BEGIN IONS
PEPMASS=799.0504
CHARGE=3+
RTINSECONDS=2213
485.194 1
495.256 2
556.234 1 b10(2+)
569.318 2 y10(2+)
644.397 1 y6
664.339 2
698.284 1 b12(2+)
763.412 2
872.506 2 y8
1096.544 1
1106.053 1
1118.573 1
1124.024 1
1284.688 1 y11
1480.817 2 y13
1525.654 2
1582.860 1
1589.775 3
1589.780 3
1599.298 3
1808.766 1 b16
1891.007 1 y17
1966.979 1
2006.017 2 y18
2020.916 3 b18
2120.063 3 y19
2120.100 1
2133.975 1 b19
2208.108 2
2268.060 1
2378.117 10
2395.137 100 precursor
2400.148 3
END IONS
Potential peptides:
1. C(cam)DNDATHTPVFHQVEGLVIDK [probable, 90%]
Modifications: carbamidomethylation on C1; Calculated monoisotopic mass: 2394.1274 Da; Precursor mass error: +0.8 ppm; Share of listed intensity explained: 74%; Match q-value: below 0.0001; Organism: Caulobacter vibrioides; Precursor neutral mass: 2394.129 Da; Residues the ladder does not order: C1-D2, A5-T8, P9-V10, V14-E15, L17-V18, D20-K21

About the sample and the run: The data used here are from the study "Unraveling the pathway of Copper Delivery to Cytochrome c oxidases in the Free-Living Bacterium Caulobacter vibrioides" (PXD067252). The sample originates from Caulobacter vibrioides NA1000. The sample: strain: NA1000; material: whole cells. Enzymatic digestion was performed using trypsin. The mass spectrometer was timsTOF Pro.